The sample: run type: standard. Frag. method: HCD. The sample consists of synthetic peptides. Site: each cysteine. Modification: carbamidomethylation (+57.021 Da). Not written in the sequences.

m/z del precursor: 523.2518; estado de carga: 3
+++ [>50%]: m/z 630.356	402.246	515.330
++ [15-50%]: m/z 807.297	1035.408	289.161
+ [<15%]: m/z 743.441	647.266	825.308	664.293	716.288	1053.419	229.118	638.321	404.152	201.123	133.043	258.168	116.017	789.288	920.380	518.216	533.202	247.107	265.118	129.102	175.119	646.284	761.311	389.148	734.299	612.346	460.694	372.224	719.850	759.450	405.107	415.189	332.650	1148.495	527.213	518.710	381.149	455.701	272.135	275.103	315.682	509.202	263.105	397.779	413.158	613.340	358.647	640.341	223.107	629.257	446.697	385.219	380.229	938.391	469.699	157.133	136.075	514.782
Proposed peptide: EYKDECLDIINR
Reliability: 0.99
Modified residues: only the fixed ones
Elemental formula: C66H106N18O24S
Precursor error: -0.8 ppm
Bond coverage: 8 of 11
Measured neutral mass: 1566.734 Da
Fragment annotation:
mz,ion
175.119,y1
289.161,y2
402.246,y3
515.330,y4
258.168,y4++
630.356,y5
315.682,y5++
743.441,y6
372.224,y6++
638.321,y10++
719.850,y11++
825.308,b6
413.158,b6++
938.391,b7
469.699,b7++
1053.419,b8
527.213,b8++
272.135,y2-NH3
385.219,y3-NH3
612.346,y5-H2O
275.103,b2-H2O
647.266,b5-H2O
807.297,b6-H2O
404.152,b6-H2O++
920.380,b7-H2O
460.694,b7-H2O++
1035.408,b8-H2O
1148.495,b9-H2O
265.118,a2
201.123,internal LD-CO
229.118,internal LD
389.148,internal CLD
405.107,internal DEC
533.202,internal KDEC
133.043,Imm-C(cam)
136.075,Imm-Y